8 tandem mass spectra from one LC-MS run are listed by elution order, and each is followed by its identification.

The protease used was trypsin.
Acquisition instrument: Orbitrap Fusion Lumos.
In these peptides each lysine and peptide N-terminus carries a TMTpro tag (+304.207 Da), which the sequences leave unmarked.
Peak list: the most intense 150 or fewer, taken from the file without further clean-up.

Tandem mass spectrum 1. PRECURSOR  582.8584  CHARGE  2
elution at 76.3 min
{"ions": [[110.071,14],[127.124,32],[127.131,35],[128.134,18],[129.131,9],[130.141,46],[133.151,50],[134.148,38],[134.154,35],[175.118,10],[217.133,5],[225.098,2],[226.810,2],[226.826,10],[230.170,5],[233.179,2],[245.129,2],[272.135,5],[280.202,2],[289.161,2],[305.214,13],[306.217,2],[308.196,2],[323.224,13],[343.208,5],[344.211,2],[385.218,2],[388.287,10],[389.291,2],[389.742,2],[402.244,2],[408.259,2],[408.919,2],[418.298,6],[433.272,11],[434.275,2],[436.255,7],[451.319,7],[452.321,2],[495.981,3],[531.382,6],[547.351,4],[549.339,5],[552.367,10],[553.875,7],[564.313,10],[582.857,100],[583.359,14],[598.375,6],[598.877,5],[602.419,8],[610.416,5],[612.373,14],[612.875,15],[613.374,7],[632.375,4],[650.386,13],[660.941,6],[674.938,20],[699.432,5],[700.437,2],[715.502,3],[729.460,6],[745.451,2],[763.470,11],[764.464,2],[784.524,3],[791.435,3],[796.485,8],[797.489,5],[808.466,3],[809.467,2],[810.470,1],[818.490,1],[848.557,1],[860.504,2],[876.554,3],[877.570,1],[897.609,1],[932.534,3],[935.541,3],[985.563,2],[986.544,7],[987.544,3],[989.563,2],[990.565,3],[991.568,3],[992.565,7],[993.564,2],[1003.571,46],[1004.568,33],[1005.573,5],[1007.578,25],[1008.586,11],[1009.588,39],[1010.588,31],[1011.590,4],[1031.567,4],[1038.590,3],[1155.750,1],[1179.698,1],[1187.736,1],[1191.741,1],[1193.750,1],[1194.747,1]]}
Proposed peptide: MLTLLNR [confident, 98%]
Labelled peaks: 127.124 tag reporter; 127.131 tag reporter; 128.134 tag reporter; 129.131 tag reporter; 130.141 tag reporter; 133.151 tag reporter; 134.148 tag reporter; 134.154 tag reporter; 175.118 y1; 272.135 y2-NH3; 289.161 y2; 305.214 intact tag; 306.217 intact tag isotope; 385.218 y3-NH3; 402.244 y3; 408.259 a1; 436.255 b1; 549.339 b2; 582.857 prec^2+; 583.359 prec^2+ isotope; 632.375 b3-H2O; 650.386 b3; 729.460 y6; 763.470 b4; 848.557 a5; 876.554 b5

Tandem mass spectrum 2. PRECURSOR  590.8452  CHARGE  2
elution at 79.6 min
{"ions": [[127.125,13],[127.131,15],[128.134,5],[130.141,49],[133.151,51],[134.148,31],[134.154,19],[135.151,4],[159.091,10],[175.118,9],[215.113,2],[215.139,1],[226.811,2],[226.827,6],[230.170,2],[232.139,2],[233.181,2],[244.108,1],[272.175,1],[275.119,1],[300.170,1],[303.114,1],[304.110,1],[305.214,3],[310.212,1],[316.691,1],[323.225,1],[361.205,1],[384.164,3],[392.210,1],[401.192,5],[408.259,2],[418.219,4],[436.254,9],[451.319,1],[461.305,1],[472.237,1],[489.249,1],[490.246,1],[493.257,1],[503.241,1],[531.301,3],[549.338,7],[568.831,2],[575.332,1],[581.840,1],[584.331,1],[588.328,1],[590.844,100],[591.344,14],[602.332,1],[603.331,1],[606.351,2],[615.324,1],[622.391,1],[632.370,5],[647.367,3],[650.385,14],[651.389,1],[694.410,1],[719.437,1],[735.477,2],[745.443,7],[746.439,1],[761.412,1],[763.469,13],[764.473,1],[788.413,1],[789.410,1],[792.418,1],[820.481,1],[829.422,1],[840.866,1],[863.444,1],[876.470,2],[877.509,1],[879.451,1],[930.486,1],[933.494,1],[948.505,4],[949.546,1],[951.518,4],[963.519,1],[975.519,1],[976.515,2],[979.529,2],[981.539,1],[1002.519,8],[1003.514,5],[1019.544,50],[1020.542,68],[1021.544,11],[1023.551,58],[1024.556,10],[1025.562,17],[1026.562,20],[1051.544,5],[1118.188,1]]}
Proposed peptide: MITLWGR [confident, 99%]
Labelled peaks: 127.125 tag reporter; 127.131 tag reporter; 128.134 tag reporter; 130.141 tag reporter; 133.151 tag reporter; 134.148 tag reporter; 134.154 tag reporter; 135.151 tag reporter; 159.091 imm. W; 175.118 y1; 215.113 y2-NH3; 232.139 y2; 305.214 intact tag; 401.192 y3-NH3; 408.259 a1; 418.219 y3; 436.254 b1; 531.301 y4; 549.338 b2; 581.840 prec-H2O^2+; 590.844 prec^2+; 591.344 prec^2+ isotope; 615.324 y5-NH3; 622.391 a3; 632.370 b3-H2O; 650.385 b3; 651.389 b3 isotope; 735.477 a4; 763.469 b4; 764.473 b4 isotope; 949.546 b5

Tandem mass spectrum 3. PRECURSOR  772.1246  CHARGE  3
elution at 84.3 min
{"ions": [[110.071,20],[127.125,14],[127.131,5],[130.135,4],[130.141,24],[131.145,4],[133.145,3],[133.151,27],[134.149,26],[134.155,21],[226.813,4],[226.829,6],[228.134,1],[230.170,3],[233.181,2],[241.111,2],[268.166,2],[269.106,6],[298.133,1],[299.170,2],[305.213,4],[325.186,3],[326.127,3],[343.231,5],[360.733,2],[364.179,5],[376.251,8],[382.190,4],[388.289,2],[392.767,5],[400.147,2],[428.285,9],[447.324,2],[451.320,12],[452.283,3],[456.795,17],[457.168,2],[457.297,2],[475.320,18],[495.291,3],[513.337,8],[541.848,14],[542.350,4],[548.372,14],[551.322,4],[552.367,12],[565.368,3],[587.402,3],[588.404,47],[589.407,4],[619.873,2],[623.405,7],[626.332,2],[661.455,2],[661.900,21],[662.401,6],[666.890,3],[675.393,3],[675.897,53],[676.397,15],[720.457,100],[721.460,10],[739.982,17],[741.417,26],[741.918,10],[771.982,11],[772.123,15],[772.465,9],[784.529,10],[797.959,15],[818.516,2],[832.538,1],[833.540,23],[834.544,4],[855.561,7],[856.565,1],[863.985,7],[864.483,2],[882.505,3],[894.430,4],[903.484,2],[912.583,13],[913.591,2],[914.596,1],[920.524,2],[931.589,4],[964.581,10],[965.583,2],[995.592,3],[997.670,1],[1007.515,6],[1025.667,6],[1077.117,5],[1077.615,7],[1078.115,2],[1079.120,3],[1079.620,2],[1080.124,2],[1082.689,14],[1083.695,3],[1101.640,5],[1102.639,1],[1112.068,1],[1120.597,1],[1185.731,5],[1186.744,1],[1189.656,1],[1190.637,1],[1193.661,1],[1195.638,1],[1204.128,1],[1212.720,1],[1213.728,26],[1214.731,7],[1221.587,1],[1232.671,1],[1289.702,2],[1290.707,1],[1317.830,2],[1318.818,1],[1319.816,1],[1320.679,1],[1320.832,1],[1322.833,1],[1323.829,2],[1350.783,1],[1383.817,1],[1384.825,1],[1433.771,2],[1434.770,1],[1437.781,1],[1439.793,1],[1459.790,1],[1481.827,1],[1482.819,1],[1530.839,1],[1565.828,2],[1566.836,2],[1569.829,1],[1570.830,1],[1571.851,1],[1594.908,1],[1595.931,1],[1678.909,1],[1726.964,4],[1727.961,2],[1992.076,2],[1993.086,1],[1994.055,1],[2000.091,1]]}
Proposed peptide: AVIPVAGLGMHMLPATK [confident, 99%]
Labelled peaks: 110.071 imm. H; 127.125 tag reporter; 127.131 tag reporter; 130.135 tag reporter; 130.141 tag reporter; 131.145 tag reporter; 133.145 tag reporter; 133.151 tag reporter; 134.149 tag reporter; 134.155 tag reporter; 228.134 internal VAG; 241.111 internal MH-CO; 268.166 internal PVA; 269.106 internal MH; 299.170 internal AGLG; 305.213 intact tag; 325.186 internal PVAG; 326.127 internal GMH; 360.733 y4^2+; 376.251 b1; 382.190 internal HML; 400.147 internal MHM; 447.324 a2; 451.320 y1; 457.168 internal GMHM; 475.320 b2; 495.291 internal PVAGLG; 551.322 y7^2+; 552.367 y2; 588.404 b3; 589.407 b3 isotope; 623.405 y3; 666.890 b11-H2O^2+; 675.897 b11^2+; 676.397 b11^2+ isotope; 720.457 y4; 721.460 y4 isotope; 741.417 b12^2+; 741.918 b12^2+ isotope; 772.123 prec^3+; 784.529 b5; 797.959 b13^2+; 833.540 y5; 834.544 y5 isotope; 855.561 b6; 856.565 b6 isotope; 863.985 y14^2+; 864.483 y14^2+ isotope; 912.583 b7; 913.591 b7 isotope; 914.596 b7 2nd isotope; 920.524 y15^2+; 964.581 y6; 965.583 y6 isotope; 997.670 a8; 1025.667 b8; 1082.689 b9; 1083.695 b9 isotope; 1101.640 y7; 1102.639 y7 isotope; 1185.731 a10; 1186.744 a10 isotope; 1213.728 b10; 1214.731 b10 isotope; 1232.671 y8; 1289.702 y9; 1290.707 y9 isotope; 1350.783 b11; 1481.827 b12; 1482.819 b12 isotope; 1530.839 y12; 1594.908 b13; 1726.964 y14; 1727.961 y14 isotope

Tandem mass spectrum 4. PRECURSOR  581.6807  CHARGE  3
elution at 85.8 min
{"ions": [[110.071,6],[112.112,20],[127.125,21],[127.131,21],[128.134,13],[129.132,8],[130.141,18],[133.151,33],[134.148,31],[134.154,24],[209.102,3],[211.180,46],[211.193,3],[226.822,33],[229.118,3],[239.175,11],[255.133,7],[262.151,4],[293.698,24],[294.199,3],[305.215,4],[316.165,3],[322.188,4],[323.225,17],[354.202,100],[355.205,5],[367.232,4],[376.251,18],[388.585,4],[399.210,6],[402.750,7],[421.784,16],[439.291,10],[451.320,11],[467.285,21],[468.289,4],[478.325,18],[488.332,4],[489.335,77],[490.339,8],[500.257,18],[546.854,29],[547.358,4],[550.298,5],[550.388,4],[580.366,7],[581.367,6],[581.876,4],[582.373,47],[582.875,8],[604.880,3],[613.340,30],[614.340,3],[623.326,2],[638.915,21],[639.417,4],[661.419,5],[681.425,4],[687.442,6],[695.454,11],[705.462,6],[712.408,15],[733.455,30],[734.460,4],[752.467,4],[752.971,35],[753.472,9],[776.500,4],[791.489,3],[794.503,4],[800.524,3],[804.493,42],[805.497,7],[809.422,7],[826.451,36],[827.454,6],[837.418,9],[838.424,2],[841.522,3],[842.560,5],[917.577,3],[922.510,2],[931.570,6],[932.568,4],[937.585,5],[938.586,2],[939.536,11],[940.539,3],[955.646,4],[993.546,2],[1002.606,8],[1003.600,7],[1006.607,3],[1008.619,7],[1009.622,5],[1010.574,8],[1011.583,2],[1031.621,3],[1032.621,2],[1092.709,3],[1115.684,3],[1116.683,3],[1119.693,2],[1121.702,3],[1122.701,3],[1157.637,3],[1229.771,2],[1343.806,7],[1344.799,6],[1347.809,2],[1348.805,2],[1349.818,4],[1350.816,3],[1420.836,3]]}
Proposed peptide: ALPFAINVLTHSR [confident, 99%]
Labelled peaks: 110.071 imm. H; 127.125 tag reporter; 127.131 tag reporter; 128.134 tag reporter; 129.132 tag reporter; 130.141 tag reporter; 133.151 tag reporter; 134.148 tag reporter; 134.154 tag reporter; 262.151 y2; 305.215 intact tag; 316.165 internal PFA; 376.251 b1; 399.210 y3; 489.335 b2; 490.339 b2 isotope; 500.257 y4; 613.340 y5; 614.340 y5 isotope; 705.462 a4; 712.408 y6; 733.455 b4; 734.460 b4 isotope; 776.500 a5; 804.493 b5; 805.497 b5 isotope; 809.422 y7-NH3; 826.451 y7; 827.454 y7 isotope; 917.577 b6; 922.510 y8-NH3; 939.536 y8; 940.539 y8 isotope; 993.546 y9-NH3; 1010.574 y9; 1011.583 y9 isotope; 1031.621 b7; 1032.621 b7 isotope; 1157.637 y10

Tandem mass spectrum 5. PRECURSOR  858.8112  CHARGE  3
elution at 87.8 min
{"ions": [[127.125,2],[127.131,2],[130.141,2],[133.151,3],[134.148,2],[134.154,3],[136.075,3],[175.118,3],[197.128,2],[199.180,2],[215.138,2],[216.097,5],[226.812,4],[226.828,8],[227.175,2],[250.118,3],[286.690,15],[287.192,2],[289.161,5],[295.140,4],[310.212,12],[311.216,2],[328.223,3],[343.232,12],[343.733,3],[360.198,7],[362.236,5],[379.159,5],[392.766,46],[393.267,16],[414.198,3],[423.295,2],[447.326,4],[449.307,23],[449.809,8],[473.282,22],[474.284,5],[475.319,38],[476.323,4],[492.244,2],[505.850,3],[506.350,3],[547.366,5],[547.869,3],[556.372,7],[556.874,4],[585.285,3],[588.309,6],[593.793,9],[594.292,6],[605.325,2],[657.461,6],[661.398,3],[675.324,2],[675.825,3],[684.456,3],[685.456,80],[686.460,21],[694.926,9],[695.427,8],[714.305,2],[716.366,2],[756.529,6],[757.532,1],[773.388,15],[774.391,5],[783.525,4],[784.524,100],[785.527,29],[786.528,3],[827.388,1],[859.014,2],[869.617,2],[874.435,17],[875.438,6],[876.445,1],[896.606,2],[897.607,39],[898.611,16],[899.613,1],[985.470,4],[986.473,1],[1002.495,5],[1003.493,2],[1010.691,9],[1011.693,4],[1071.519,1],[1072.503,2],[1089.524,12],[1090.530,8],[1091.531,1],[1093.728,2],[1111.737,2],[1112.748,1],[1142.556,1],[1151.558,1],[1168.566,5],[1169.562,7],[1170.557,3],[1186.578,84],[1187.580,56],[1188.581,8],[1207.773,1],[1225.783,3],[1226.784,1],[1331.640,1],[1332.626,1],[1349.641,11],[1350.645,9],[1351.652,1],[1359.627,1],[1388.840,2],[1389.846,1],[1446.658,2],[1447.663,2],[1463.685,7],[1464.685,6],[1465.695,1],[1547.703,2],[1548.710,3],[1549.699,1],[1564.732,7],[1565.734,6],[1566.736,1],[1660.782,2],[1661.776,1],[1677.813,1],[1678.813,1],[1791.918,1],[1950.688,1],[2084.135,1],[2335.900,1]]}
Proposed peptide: GLPLVLLTNYPSQTGQDLANR [confident, 99%]
Labelled peaks: 127.125 tag reporter; 127.131 tag reporter; 130.141 tag reporter; 133.151 tag reporter; 134.148 tag reporter; 134.154 tag reporter; 136.075 imm. Y; 175.118 y1; 197.128 internal LT-H2O; 199.180 internal LL-CO; 215.138 internal LT; 216.097 internal TN; 227.175 internal LL; 289.161 y2; 310.212 internal PLV; 311.216 internal PLV isotope; 328.223 internal LLT; 360.198 y3; 362.236 b1; 379.159 internal TNY; 414.198 internal PSQT; 423.295 internal LPLV; 447.326 a2; 473.282 y4; 474.284 y4 isotope; 475.319 b2; 476.323 b2 isotope; 492.244 internal LTNY; 585.285 y11-NH3^2+; 588.309 y5; 593.793 y11^2+; 594.292 y11^2+ isotope; 657.461 a4; 675.324 y12^2+; 675.825 y12^2+ isotope; 685.456 b4; 686.460 b4 isotope; 716.366 y6; 756.529 a5; 757.532 a5 isotope; 773.388 y7; 774.391 y7 isotope; 784.524 b5; 785.527 b5 isotope; 786.528 b5 2nd isotope; 869.617 a6; 874.435 y8; 875.438 y8 isotope; 876.445 y8 2nd isotope; 897.607 b6; 898.611 b6 isotope; 899.613 b6 2nd isotope; 985.470 y9-NH3; 986.473 y9-NH3 isotope; 1002.495 y9; 1003.493 y9 isotope; 1010.691 b7; 1011.693 b7 isotope; 1071.519 y10-H2O; 1072.503 y10-NH3; 1089.524 y10; 1090.530 y10 isotope; 1091.531 y10 2nd isotope; 1093.728 b8-H2O; 1111.737 b8; 1112.748 b8 isotope; 1168.566 y11-H2O; 1169.562 y11-NH3; 1170.557 y11-NH3 isotope; 1186.578 y11; 1187.580 y11 isotope; 1188.581 y11 2nd isotope; 1207.773 b9-H2O; 1225.783 b9; 1226.784 b9 isotope; 1331.640 y12-H2O; 1332.626 y12-NH3; 1349.641 y12; 1350.645 y12 isotope; 1351.652 y12 2nd isotope; 1388.840 b10; 1389.846 b10 isotope; 1446.658 y13-NH3; 1447.663 y13-NH3 isotope; 1463.685 y13; 1464.685 y13 isotope; 1465.695 y13 2nd isotope; 1547.703 y14-NH3; 1548.710 y14-NH3 isotope; 1564.732 y14; 1565.734 y14 isotope; 1566.736 y14 2nd isotope; 1660.782 y15-NH3; 1661.776 y15-NH3 isotope; 1677.813 y15; 1678.813 y15 isotope; 2084.135 b17-H2O

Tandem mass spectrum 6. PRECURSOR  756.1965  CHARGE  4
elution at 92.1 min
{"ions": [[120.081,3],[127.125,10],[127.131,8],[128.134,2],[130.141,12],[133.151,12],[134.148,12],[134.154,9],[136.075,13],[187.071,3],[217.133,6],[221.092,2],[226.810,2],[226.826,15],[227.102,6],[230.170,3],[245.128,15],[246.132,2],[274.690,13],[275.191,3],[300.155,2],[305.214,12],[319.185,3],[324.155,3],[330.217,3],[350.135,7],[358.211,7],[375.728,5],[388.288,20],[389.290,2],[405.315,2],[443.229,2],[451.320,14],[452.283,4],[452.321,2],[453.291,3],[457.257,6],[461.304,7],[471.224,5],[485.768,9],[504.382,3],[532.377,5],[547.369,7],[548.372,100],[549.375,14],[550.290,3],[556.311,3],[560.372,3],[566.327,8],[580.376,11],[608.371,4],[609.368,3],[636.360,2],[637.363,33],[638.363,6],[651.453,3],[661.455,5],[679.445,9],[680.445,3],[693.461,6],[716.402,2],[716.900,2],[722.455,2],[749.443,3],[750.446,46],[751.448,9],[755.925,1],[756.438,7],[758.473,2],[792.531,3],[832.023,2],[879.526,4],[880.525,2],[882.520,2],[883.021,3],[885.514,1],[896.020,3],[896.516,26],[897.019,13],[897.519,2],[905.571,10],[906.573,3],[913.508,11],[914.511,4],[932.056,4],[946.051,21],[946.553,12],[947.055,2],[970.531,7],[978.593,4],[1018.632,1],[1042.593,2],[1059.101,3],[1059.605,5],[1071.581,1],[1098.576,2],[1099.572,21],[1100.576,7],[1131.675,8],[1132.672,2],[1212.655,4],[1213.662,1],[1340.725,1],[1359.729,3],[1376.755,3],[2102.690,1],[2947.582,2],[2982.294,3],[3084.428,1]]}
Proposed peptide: FNALYGEIFKVPEPFIPK [confident, 99%]
Labelled peaks: 120.081 imm. F; 127.125 tag reporter; 127.131 tag reporter; 128.134 tag reporter; 130.141 tag reporter; 133.151 tag reporter; 134.148 tag reporter; 134.154 tag reporter; 136.075 imm. Y; 187.071 internal GE; 217.133 internal PF-CO; 221.092 internal YG; 227.102 internal PE; 245.128 internal PF; 246.132 internal PF isotope; 274.690 y2^2+; 275.191 y2^2+ isotope; 300.155 internal GEI; 305.214 intact tag; 324.155 internal PEP; 350.135 internal YGE; 358.211 internal PFI; 451.320 y1; 452.283 b1; 452.321 y1 isotope; 471.224 internal PEPF; 504.382 internal KV-CO; 532.377 internal KV; 548.372 y2; 549.375 y2 isotope; 566.327 b2; 580.376 internal FK; 637.363 b3; 638.363 b3 isotope; 661.455 y3; 679.445 internal FKV; 680.445 internal FKV isotope; 693.461 internal IFK; 722.455 a4; 750.446 b4; 751.448 b4 isotope; 758.473 internal KVPE; 792.531 internal IFKV; 832.023 y9^2+; 885.514 a5; 896.516 b10^2+; 897.019 b10^2+ isotope; 897.519 b10^2+ 2nd isotope; 905.571 y5; 906.573 y5 isotope; 913.508 b5; 914.511 b5 isotope; 946.051 b11^2+; 946.553 b11^2+ isotope; 947.055 b11^2+ 2nd isotope; 970.531 b6; 1059.101 b13^2+; 1059.605 b13^2+ isotope; 1071.581 a7; 1099.572 b7; 1100.576 b7 isotope; 1131.675 y7; 1132.672 y7 isotope; 1212.655 b8; 1213.662 b8 isotope; 1359.729 b9

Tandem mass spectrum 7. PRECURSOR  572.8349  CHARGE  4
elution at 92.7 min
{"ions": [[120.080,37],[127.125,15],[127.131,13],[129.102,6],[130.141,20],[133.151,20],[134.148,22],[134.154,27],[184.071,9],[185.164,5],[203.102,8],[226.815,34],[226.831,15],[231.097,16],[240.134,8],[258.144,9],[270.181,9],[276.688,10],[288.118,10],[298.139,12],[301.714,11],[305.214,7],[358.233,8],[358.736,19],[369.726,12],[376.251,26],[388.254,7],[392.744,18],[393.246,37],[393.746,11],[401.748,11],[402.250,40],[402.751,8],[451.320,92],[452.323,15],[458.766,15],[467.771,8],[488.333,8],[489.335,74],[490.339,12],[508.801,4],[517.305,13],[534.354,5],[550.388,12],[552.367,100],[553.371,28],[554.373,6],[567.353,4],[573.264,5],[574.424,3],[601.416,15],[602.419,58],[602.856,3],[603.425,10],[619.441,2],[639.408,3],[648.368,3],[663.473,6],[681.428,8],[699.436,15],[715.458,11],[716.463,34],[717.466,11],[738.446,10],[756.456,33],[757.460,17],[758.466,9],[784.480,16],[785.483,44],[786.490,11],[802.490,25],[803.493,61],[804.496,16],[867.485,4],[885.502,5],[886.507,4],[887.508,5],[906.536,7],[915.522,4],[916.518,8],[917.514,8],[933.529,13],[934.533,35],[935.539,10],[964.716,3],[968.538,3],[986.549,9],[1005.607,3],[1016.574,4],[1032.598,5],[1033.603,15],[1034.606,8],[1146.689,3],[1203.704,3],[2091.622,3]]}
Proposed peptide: ALLNSMVIGVTEGFTK [confident, 99%]
Labelled peaks: 120.080 imm. F; 127.125 tag reporter; 127.131 tag reporter; 130.141 tag reporter; 133.151 tag reporter; 134.148 tag reporter; 134.154 tag reporter; 203.102 internal TE-CO; 231.097 internal TE; 240.134 internal GVT-H2O; 258.144 internal GVT; 270.181 internal VIG; 276.688 y2^2+; 288.118 internal TEG; 305.214 intact tag; 369.726 y4-H2O^2+; 376.251 b1; 451.320 y1; 452.323 y1 isotope; 489.335 b2; 490.339 b2 isotope; 534.354 y2-H2O; 552.367 y2; 553.371 y2 isotope; 554.373 y2 2nd isotope; 602.419 b3; 603.425 b3 isotope; 681.428 y3-H2O; 699.436 y3; 716.463 b4; 717.466 b4 isotope; 738.446 y4-H2O; 756.456 y4; 757.460 y4 isotope; 758.466 y4 2nd isotope; 785.483 b5-H2O; 786.490 b5-H2O isotope; 803.493 b5; 804.496 b5 isotope; 867.485 y5-H2O; 885.502 y5; 886.507 y5 isotope; 906.536 a6; 916.518 b6-H2O; 917.514 b6-H2O isotope; 934.533 b6; 935.539 b6 isotope; 968.538 y6-H2O; 986.549 y6; 1005.607 a7; 1016.574 b7-NH3; 1033.603 b7; 1034.606 b7 isotope; 1146.689 b8; 1203.704 b9

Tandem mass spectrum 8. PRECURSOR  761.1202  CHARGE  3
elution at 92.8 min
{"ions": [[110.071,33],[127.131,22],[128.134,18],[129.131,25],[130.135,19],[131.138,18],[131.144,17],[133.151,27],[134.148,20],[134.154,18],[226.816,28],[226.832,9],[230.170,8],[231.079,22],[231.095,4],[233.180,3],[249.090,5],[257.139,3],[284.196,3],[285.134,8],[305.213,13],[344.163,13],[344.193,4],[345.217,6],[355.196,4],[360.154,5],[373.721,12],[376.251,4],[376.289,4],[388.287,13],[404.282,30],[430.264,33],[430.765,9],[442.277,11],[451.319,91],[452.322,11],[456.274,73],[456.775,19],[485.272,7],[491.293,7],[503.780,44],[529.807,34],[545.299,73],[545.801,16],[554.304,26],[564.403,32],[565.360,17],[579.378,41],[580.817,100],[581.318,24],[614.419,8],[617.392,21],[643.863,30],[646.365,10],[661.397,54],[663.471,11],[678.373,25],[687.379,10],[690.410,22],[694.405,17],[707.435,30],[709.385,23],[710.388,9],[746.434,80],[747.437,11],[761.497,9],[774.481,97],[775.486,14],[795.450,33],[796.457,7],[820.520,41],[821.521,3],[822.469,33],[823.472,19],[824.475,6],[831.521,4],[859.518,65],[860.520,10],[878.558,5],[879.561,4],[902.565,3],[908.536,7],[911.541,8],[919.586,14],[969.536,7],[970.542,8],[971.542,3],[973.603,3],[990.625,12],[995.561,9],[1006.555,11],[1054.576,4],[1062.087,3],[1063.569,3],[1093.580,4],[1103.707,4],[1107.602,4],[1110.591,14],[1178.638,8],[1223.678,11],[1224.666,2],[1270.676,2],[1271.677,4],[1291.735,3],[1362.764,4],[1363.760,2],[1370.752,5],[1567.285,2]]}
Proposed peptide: AGIAEIM[+15.9949]TALAVLQQK [confident, 99%]
Labelled peaks: 127.131 tag reporter; 128.134 tag reporter; 129.131 tag reporter; 130.135 tag reporter; 131.138 tag reporter; 131.144 tag reporter; 133.151 tag reporter; 134.148 tag reporter; 134.154 tag reporter; 284.196 internal LAV; 305.213 intact tag; 376.251 b1; 451.319 y1; 452.322 y1 isotope; 579.378 y2; 617.392 b4; 690.410 y3-NH3; 707.435 y3; 746.434 b5; 747.437 b5 isotope; 820.520 y4; 821.521 y4 isotope; 831.521 a6; 859.518 b6; 860.520 b6 isotope; 902.565 y5-NH3; 919.586 y5; 973.603 y6-NH3; 990.625 y6; 1006.555 b7; 1103.707 y7; 1107.602 b8; 1178.638 b9; 1362.764 b11; 1363.760 b11 isotope
Probably mixed in: WAVIHFIDSITENK, 3+, precursor 761.10. Ions: 565.360 y2; 661.397 b3; 694.405 y3; 774.481 b4; 795.450 y4; 908.536 y5; 911.541 b5; 995.561 y6; 1110.591 y7; 1223.678 y8; 1370.752 y9